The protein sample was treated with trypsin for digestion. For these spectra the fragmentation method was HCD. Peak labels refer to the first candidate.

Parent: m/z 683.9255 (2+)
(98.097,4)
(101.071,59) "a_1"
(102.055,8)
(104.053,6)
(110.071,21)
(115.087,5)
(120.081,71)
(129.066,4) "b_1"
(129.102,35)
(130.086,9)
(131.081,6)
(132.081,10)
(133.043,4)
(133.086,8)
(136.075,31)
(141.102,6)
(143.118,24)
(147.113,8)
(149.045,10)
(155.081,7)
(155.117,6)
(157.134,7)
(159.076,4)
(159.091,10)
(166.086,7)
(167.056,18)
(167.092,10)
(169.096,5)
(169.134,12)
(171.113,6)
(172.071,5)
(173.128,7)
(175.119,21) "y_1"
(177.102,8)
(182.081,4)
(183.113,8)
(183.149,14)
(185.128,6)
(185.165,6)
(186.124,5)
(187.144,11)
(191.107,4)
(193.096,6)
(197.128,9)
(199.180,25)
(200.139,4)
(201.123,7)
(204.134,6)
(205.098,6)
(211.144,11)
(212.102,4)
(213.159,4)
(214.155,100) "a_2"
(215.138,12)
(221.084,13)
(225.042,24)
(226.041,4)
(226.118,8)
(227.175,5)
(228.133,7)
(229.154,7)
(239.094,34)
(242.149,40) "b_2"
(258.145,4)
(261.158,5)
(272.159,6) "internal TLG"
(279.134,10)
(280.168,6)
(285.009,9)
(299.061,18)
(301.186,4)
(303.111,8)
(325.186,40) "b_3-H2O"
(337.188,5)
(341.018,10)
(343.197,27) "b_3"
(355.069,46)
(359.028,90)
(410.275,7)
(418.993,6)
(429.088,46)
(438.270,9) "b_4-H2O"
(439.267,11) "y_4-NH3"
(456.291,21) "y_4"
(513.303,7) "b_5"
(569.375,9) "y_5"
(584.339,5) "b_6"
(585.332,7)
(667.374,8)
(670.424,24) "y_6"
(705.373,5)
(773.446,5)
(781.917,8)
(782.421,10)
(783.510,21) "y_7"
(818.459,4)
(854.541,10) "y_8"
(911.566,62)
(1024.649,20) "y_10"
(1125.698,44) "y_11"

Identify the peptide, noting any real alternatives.
(cam)-ALTLGALTLPLAR (85%)